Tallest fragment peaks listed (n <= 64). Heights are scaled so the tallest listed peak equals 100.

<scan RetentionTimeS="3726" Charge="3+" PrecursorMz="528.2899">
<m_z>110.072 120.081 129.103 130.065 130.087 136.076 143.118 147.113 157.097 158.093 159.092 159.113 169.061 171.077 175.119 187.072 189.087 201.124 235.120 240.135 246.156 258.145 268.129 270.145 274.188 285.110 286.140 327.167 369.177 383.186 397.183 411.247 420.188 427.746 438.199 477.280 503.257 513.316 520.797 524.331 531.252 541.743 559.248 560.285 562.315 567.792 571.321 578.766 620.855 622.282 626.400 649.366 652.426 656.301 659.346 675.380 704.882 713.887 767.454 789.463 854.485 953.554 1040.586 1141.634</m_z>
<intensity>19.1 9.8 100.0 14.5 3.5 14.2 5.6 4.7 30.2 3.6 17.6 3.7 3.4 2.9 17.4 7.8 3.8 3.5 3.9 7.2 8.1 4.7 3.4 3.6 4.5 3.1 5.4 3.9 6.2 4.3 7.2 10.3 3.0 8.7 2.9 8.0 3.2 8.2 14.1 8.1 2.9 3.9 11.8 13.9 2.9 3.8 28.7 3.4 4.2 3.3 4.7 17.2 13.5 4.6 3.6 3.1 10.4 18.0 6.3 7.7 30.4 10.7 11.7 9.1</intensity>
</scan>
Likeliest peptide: GVEGVTSVSDKLHVR
How sure: near certain
Monoisotopic mass: 1581.8475 Da | Mass error: +0.3 ppm | Matched intensity: 67% | Cleavages seen: 13 of 14 | Neutral mass: 1581.848 Da
Annotated peaks:
110.072 immonium H
129.103 a2
157.097 b2
158.093 y1-NH3
169.061 EG-H2O internal
171.077 TS-H2O internal
175.119 y1
187.072 EG internal
189.087 TS internal
201.124 VT internal
258.145 a3
268.129 b3-H2O
274.188 y2
286.140 b3
411.247 y3
427.746 y7++
477.280 y8++
520.797 y9++
524.331 y4
562.315 y10-H2O++
571.321 y10++
620.855 y11++
649.366 y12++
652.426 y5
704.882 b14++
713.887 y13++
767.454 y6
854.485 y7
953.554 y8
1040.586 y9
1141.634 y10

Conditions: Proteins were digested with trypsin. The spectra come from Q Exactive HF, and fragmentation was by HCD.